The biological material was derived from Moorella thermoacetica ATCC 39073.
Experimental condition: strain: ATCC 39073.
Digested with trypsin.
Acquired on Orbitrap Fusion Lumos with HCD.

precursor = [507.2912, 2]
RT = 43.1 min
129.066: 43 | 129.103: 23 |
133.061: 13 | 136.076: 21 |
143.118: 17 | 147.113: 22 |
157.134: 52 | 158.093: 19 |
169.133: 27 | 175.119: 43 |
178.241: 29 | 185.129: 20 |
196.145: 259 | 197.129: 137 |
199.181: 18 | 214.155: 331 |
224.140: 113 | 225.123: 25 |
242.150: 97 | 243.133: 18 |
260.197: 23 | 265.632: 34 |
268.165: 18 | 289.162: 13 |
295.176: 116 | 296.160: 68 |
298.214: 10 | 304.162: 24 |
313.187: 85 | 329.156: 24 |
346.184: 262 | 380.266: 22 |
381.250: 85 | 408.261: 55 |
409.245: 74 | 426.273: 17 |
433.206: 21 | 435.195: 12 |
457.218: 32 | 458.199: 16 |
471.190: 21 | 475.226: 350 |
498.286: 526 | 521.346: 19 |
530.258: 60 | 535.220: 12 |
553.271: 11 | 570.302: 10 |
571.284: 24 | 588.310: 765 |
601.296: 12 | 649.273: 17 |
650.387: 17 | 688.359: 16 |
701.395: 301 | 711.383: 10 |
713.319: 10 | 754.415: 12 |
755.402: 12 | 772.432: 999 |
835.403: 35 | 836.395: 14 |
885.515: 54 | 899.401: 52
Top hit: QIAILEGGGR
Confidence: 99%
Could also be: none
Formula: C43H76N14O14 | Calculated monoisotopic mass: 1012.5665 Da | Matched intensity: 80% | Cleavages seen: 8 of 9 | Precursor neutral mass: 1012.568 Da | Order not fixed by the main ion series: none
Matched peaks: y1 at 175.12, y3 at 289.16, y4 at 346.18, y5 at 475.23, y6 at 588.31, y7 at 701.40, y8 at 772.43, y9 at 885.52, b2 at 242.15, b3 at 313.19, b4 at 426.27, y1-NH3 at 158.09, y4-NH3 at 329.16, y5-H2O at 457.22, y5-NH3 at 458.20, y6-H2O at 570.30, y6-NH3 at 571.28, y8-H2O at 754.42, y8-NH3 at 755.40, b2-H2O at 224.14, b2-NH3 at 225.12, b3-H2O at 295.18, b3-NH3 at 296.16, b4-H2O at 408.26, b4-NH3 at 409.25, b5-H2O at 521.35, b6-H2O at 650.39, a2 at 214.16, parent-H2O²⁺ at 498.29, internal-IA-CO at 157.13, internal-IA at 185.13, internal-LE at 243.13, internal-IAI at 298.21